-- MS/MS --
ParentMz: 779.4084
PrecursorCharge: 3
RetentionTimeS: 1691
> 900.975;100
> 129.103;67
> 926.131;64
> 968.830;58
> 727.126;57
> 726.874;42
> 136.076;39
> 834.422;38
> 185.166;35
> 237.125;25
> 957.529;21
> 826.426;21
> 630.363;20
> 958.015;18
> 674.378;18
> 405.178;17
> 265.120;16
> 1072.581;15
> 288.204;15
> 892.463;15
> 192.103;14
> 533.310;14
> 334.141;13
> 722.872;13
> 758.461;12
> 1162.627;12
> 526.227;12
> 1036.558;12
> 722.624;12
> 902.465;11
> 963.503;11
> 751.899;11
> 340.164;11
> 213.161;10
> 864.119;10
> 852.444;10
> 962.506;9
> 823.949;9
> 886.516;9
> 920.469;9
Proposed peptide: YTSALPNQADLSLKPMGTGPFK
Assignment confidence: 90%
PTMs: none
Monoisotopic mass: 2335.1882 Da
Precursor mass error: +6.5 ppm
Explained intensity: 49%
Cleavages seen: 7 of 21
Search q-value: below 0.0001
Protein: Heme-binding protein A (DEACI_0294, A0A8S0W1P5)
Residues: 220-241
Observed mass: 2335.203 Da
Fragment assignments: y8 = 834.422 | y9 = 962.506 | y11 = 1162.627 | y16²⁺ = 852.444 | y17²⁺ = 900.975 | y18²⁺ = 957.529 | y20²⁺ = 1036.558 | b2 = 265.120 | b14²⁺ = 751.899 | y1-H2O = 129.103 | y14-NH3²⁺ = 722.872 | y17-NH3²⁺ = 892.463 | b3-H2O = 334.141 | b4-H2O = 405.178 | a2 = 237.125 | internal-PNQ = 340.164 | internal-PNQAD = 526.227 | immonium Y = 136.076 | y9 M+1 = 963.503

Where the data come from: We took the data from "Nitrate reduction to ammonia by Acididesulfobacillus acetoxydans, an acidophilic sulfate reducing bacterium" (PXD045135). The origin of the sample is Acididesulfobacillus acetoxydans. Sample conditions: strain: DSM 29876; material: cells; medium: anoxic basal medium with glycerol and yeast extract; time: mid-exponential phase; treatment: nitrate as electron acceptor (20 mM nitrate). enzyme=trypsin. The peptide ions were fragmented by HCD; the mass spectrometer was Orbitrap Exploris 480.